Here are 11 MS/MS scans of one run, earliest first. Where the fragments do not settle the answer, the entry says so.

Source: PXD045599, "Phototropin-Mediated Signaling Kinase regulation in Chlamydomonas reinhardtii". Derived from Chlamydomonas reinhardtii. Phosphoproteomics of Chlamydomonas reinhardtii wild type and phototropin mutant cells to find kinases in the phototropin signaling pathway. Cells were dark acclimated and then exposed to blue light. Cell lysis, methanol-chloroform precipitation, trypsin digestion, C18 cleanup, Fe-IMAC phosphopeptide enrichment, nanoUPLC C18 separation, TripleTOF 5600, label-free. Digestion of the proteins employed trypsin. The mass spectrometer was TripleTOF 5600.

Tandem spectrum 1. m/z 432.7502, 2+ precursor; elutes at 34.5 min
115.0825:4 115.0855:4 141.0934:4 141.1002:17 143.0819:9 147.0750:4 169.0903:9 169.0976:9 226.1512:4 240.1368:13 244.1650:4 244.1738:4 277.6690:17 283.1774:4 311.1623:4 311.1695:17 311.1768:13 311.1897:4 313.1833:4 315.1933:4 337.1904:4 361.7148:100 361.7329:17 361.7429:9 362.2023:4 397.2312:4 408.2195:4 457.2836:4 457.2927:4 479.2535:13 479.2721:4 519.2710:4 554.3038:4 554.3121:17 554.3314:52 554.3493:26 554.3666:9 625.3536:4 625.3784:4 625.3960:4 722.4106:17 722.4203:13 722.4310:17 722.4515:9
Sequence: AAPPAPAAAK
Certainty: 25%
Other possibilities: none found
Fragment matches:
115.0825 4 ?
115.0855 4 a_2
141.0934 4 ?
141.1002 17 ?
143.0819 9 b_2
147.0750 4 ?
169.0903 9 ?
169.0976 9 ?
226.1512 4 ?
240.1368 13 b_3
244.1650 4 ?
244.1738 4 ?
277.6690 17 ?
283.1774 4 ?
311.1623 4 ?
311.1695 17 ?
311.1768 13 ?
311.1897 4 ?
313.1833 4 y_7++
315.1933 4 ?
337.1904 4 b_4
361.7148 100 y_8++
361.7329 17 ?
361.7429 9 ?
362.2023 4 ?
397.2312 4 y_9++
408.2195 4 b_5
457.2836 4 y_5
457.2927 4 ?
479.2535 13 ?
479.2721 4 ?
519.2710 4 ?
554.3038 4 ?
554.3121 17 ?
554.3314 52 ?
554.3493 26 ?
554.3666 9 ?
625.3536 4 ?
625.3784 4 y_7
625.3960 4 ?
722.4106 17 ?
722.4203 13 y_8
722.4310 17 ?
722.4515 9 ?

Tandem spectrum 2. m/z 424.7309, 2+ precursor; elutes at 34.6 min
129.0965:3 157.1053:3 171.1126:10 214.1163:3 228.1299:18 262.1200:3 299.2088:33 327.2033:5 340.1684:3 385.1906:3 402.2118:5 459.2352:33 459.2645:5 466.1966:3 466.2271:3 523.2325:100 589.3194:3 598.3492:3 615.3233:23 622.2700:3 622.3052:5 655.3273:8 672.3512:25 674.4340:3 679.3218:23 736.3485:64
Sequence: unassigned

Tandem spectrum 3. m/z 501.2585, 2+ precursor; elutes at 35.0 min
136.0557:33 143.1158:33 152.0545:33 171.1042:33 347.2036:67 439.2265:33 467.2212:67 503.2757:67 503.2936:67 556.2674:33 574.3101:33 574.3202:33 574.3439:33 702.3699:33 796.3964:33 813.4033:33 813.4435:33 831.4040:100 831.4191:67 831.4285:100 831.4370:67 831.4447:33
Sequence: none found

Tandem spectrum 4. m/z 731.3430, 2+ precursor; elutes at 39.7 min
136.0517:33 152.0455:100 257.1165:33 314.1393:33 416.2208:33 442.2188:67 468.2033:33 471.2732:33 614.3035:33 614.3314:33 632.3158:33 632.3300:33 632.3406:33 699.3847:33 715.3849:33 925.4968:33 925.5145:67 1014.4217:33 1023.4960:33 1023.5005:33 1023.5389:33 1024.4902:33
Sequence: not identified

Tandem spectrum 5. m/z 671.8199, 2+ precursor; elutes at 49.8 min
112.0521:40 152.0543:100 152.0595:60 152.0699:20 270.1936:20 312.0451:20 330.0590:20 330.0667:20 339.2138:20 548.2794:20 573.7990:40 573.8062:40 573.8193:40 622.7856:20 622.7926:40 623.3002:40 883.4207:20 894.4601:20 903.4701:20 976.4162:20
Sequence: not identified

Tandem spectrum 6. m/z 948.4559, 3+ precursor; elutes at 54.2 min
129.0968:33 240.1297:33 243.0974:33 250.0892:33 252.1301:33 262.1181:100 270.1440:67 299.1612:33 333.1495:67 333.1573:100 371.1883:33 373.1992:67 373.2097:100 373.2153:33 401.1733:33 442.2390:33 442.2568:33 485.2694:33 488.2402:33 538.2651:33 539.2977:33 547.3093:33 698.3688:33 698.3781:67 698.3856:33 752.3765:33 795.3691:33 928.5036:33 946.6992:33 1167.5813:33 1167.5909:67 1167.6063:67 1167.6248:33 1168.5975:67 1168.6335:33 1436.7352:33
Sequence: GKGGAAPAAAGDASGST[Phospho]PATPAATEPLDPEK
Certainty: 30%
Other possibilities: GKGGAAPAAAGDAS[Phospho]GSTPATPAATEPLDPEK, probability 15%; GKGGAAPAAAGDASGS[Phospho]TPATPAATEPLDPEK, probability 10%
Fragment matches under the best match:
129.0968 33 ?
240.1297 33 ?
243.0974 33 ?
250.0892 33 ?
252.1301 33 ?
262.1181 100 ?
270.1440 67 PAT internal
299.1612 33 ?
333.1495 67 ?
333.1573 100 ?
371.1883 33 ?
373.1992 67 ?
373.2097 100 y_3
373.2153 33 ?
401.1733 33 ?
442.2390 33 b_6
442.2568 33 ?
485.2694 33 ?
488.2402 33 y_4
538.2651 33 ?
539.2977 33 b_7
547.3093 33 ?
698.3688 33 y_6
698.3781 67 ?
698.3856 33 ?
752.3765 33 ?
795.3691 33 ?
928.5036 33 ?
946.6992 33 ?
1167.5813 33 ?
1167.5909 67 y_11
1167.6063 67 ?
1167.6248 33 ?
1168.5975 67 y_11 M+1
1168.6335 33 ?
1436.7352 33 y_14

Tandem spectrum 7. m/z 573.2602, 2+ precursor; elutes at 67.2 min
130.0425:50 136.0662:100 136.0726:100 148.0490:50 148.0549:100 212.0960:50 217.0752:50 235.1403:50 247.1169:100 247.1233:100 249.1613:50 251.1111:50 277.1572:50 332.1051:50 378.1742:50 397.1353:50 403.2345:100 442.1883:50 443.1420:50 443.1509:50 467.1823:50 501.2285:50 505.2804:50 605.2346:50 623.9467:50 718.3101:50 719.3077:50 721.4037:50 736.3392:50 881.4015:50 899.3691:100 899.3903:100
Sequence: no reliable match

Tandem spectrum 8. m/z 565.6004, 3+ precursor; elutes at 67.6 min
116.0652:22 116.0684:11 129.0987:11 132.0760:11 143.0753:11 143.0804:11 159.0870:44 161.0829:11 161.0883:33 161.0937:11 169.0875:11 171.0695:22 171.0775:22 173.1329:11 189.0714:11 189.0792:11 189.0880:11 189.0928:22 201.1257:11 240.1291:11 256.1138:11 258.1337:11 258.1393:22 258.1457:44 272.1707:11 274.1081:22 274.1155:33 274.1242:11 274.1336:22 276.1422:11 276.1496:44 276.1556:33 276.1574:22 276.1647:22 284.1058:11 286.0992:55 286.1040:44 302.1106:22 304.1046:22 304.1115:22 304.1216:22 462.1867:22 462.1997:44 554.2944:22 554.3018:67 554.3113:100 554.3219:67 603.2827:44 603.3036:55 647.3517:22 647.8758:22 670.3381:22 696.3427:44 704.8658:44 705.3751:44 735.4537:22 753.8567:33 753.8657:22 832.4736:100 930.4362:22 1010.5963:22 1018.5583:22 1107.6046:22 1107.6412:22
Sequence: unknown

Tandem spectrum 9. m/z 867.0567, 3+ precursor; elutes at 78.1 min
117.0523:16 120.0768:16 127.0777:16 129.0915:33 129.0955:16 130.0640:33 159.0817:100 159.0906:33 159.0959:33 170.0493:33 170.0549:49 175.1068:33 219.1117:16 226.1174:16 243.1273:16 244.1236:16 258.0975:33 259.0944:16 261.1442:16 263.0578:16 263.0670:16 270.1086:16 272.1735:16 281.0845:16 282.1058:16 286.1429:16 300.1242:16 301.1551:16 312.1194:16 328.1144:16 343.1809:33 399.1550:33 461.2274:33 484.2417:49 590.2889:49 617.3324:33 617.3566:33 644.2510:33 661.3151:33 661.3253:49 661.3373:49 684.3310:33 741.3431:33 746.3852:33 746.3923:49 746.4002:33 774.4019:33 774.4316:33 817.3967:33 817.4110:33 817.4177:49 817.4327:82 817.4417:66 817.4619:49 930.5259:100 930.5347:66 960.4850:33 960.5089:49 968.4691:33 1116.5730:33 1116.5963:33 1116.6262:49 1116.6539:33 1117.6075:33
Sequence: RWPEDGINT[Phospho]EDM[Oxidation]VWLAEEANK
Certainty: 60%
Other possibilities: none found
Fragment matches:
117.0523 16 ?
120.0768 16 ?
127.0777 16 ?
129.0915 33 ?
129.0955 16 ?
130.0640 33 ?
159.0817 100 ?
159.0906 33 immonium W
159.0959 33 ?
170.0493 33 ?
170.0549 49 ?
175.1068 33 ?
219.1117 16 ?
226.1174 16 ?
243.1273 16 ?
244.1236 16 ?
258.0975 33 ?
259.0944 16 ?
261.1442 16 ?
263.0578 16 ?
263.0670 16 ?
270.1086 16 ?
272.1735 16 ?
281.0845 16 ?
282.1058 16 ?
286.1429 16 ?
300.1242 16 ?
301.1551 16 ?
312.1194 16 ?
328.1144 16 ?
343.1809 33 b_2
399.1550 33 ?
461.2274 33 y_4
484.2417 49 ?
590.2889 49 y_5
617.3324 33 ?
617.3566 33 ?
644.2510 33 ?
661.3151 33 y_6
661.3253 49 ?
661.3373 49 ?
684.3310 33 ?
741.3431 33 b_6
746.3852 33 ?
746.3923 49 ?
746.4002 33 ?
774.4019 33 y_7
774.4316 33 ?
817.3967 33 ?
817.4110 33 ?
817.4177 49 ?
817.4327 82 ?
817.4417 66 ?
817.4619 49 ?
930.5259 100 ?
930.5347 66 ?
960.4850 33 y_8
960.5089 49 ?
968.4691 33 b_8
1116.5730 33 ?
1116.5963 33 ?
1116.6262 49 ?
1116.6539 33 ?
1117.6075 33 ?

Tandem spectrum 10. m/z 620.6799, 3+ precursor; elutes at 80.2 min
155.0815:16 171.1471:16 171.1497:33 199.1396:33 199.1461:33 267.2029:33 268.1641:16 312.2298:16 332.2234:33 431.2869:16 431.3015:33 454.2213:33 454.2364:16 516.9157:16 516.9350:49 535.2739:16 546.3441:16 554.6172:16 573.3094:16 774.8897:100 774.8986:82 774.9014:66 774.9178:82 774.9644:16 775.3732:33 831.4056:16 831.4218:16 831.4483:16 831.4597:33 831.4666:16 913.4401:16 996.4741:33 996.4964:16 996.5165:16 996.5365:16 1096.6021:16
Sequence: no confident match

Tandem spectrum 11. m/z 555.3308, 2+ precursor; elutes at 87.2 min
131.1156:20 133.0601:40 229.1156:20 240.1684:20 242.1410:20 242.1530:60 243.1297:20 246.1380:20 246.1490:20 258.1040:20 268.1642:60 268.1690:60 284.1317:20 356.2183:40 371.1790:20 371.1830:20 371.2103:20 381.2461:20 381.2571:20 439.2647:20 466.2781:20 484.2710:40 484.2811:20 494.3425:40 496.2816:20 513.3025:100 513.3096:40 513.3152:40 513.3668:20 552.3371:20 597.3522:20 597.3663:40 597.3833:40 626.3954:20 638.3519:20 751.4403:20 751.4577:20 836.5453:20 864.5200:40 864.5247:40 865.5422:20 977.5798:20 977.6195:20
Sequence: unassigned